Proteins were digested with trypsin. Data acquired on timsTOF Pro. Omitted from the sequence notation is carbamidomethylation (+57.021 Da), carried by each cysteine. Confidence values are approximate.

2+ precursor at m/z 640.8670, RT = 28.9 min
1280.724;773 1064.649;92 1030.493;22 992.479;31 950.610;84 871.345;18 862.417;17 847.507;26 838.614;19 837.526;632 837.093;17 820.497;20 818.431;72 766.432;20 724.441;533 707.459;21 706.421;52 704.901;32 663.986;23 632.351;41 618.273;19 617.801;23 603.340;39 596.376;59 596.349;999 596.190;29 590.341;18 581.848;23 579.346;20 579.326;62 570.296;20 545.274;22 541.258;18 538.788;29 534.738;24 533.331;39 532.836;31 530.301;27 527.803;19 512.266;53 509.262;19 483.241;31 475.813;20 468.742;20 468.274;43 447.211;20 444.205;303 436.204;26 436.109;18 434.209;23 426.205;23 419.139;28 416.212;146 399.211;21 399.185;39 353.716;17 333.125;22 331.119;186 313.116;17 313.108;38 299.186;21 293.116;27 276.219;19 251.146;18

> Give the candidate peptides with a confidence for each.
#1 TDNIIKPINPR (99%)

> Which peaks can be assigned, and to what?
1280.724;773 [precursor] 1064.649;92 [y9] 1030.493;22 [unknown] 992.479;31 [unknown] 950.610;84 [y8] 871.345;18 [unknown] 862.417;17 [unknown] 847.507;26 [unknown] 838.614;19 [unknown] 837.526;632 [y7] 837.093;17 [unknown] 820.497;20 [y7-NH3] 818.431;72 [unknown] 766.432;20 [unknown] 724.441;533 [y6] 707.459;21 [unknown] 706.421;52 [unknown] 704.901;32 [unknown] 663.986;23 [unknown] 632.351;41 [precursor-NH3++] 618.273;19 [unknown] 617.801;23 [unknown] 603.340;39 [unknown] 596.376;59 [unknown] 596.349;999 [y5] 596.190;29 [unknown] 590.341;18 [y10++] 581.848;23 [unknown] 579.346;20 [unknown] 579.326;62 [y5-NH3] 570.296;20 [unknown] 545.274;22 [unknown] 541.258;18 [unknown] 538.788;29 [unknown] 534.738;24 [unknown] 533.331;39 [unknown] 532.836;31 [unknown] 530.301;27 [unknown] 527.803;19 [unknown] 512.266;53 [unknown] 509.262;19 [unknown] 483.241;31 [unknown] 475.813;20 [y8++] 468.742;20 [unknown] 468.274;43 [unknown] 447.211;20 [unknown] 444.205;303 [b4] 436.204;26 [unknown] 436.109;18 [unknown] 434.209;23 [unknown] 426.205;23 [unknown] 419.139;28 [unknown] 416.212;146 [a4] 399.211;21 [unknown] 399.185;39 [unknown] 353.716;17 [unknown] 333.125;22 [unknown] 331.119;186 [b3] 313.116;17 [b3-H2O] 313.108;38 [unknown] 299.186;21 [unknown] 293.116;27 [unknown] 276.219;19 [unknown] 251.146;18 [unknown]